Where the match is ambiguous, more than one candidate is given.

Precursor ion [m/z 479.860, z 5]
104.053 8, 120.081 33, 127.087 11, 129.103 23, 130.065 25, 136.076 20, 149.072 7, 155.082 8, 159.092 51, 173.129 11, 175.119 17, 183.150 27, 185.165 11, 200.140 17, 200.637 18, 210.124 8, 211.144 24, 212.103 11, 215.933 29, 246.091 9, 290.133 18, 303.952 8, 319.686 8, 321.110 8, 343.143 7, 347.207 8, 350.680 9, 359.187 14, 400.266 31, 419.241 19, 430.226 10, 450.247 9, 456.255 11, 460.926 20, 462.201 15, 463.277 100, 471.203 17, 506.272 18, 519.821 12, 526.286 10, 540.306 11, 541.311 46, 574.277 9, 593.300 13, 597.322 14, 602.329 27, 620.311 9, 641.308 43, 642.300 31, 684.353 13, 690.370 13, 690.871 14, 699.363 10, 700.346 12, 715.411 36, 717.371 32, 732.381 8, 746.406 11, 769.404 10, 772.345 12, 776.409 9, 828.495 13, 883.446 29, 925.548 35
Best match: KPVKHTAMVSWGGVSIPNSPFR (0.90)
Modifications: none
Monoisotopic mass: 2394.2631 Da
Matched intensity: 24%
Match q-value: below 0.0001
Protein: Filamin-A (Flna, Q8BTM8)
Position in protein: 739-760
Species: Mus musculus
Fragment ions:
104.053 8 [M immonium], 120.081 33 [F immonium], 127.087 11 [n/a], 129.103 23 [n/a], 130.065 25 [n/a], 136.076 20 [n/a], 149.072 7 [n/a], 155.082 8 [n/a], 159.092 51 [W immonium], 173.129 11 [n/a], 175.119 17 [y1], 183.150 27 [n/a], 185.165 11 [n/a], 200.140 17 [n/a], 200.637 18 [n/a], 210.124 8 [y3^2], 211.144 24 [n/a], 212.103 11 [n/a], 215.933 29 [n/a], 246.091 9 [n/a], 290.133 18 [n/a], 303.952 8 [n/a], 319.686 8 [n/a], 321.110 8 [n/a], 343.143 7 [n/a], 347.207 8 [n/a], 350.680 9 [y6-NH3^2], 359.187 14 [y6^2], 400.266 31 [n/a], 419.241 19 [y3], 430.226 10 [n/a], 450.247 9 [y8-H2O^2], 456.255 11 [n/a], 460.926 20 [n/a], 462.201 15 [n/a], 463.277 100 [n/a], 471.203 17 [n/a], 506.272 18 [y4], 519.821 12 [n/a], 526.286 10 [n/a], 540.306 11 [b10^2], 541.311 46 [n/a], 574.277 9 [n/a], 593.300 13 [n/a], 597.322 14 [n/a], 602.329 27 [n/a], 620.311 9 [y5], 641.308 43 [n/a], 642.300 31 [n/a], 684.353 13 [n/a], 690.370 13 [b13^2], 690.871 14 [b13^2+i], 699.363 10 [y6-H2O], 700.346 12 [y6-NH3], 715.411 36 [n/a], 717.371 32 [y6], 732.381 8 [n/a], 746.406 11 [n/a], 769.404 10 [n/a], 772.345 12 [n/a], 776.409 9 [n/a], 828.495 13 [n/a], 883.446 29 [n/a], 925.548 35 [n/a]

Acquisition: Biological source: Mus musculus. Sample conditions: genotype: wild type; health: healthy. Peptides were produced with trypsin as the protease. Note that the data were acquired on Q Exactive HF-X with HCD fragmentation.